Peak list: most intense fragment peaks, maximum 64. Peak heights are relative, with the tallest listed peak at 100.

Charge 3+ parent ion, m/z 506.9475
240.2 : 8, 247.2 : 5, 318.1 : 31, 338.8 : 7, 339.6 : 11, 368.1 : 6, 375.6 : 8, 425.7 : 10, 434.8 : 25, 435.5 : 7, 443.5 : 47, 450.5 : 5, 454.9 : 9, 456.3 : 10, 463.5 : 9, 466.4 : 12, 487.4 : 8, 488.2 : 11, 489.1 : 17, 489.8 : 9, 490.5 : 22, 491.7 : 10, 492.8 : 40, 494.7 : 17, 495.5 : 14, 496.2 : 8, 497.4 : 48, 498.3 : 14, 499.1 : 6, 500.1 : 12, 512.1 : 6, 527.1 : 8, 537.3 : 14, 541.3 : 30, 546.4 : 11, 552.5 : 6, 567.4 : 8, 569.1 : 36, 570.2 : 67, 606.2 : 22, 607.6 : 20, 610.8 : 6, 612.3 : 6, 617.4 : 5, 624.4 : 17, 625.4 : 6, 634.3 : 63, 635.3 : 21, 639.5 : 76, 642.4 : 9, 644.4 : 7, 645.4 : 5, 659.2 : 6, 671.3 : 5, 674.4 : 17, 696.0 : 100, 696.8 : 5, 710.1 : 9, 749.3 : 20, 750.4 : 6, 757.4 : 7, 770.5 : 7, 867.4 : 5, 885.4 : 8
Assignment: KLGEITKDPAQYR
Chance of being right: 0.99
Alternatives: -
Elemental formula: C67H111N19O21
Calculated monoisotopic mass: 1517.8202 Da
Precursor mass error: +0.3 ppm
Explained intensity: 42%
Backbone bonds with an ion: 9 of 12
Taxon: Bemisia tabaci
Ion assignments: 443.5 b8^2+, 489.8 y8^2+, 537.3 y4, 541.3 b5, 546.4 y9^2+, 610.8 y10^2+, 617.4 y5-NH3, 624.4 b6-H2O, 625.4 b6-H2O 13C, 634.3 y5, 635.3 y5 13C, 639.5 y11^2+, 642.4 b6, 696.0 y12^2+, 749.3 y6, 750.4 y6 13C, 770.5 b7, 885.4 b8

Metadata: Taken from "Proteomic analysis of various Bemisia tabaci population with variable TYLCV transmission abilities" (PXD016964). The sample was taken from Bemisia tabaci. Recorded for this sample: material: whole adult insects; medium: cotton seedlings. Proteins were digested with trypsin. Acquisition instrument: LTQ Orbitrap Velos. MS2 resolution: low (0.5 m/z tolerance).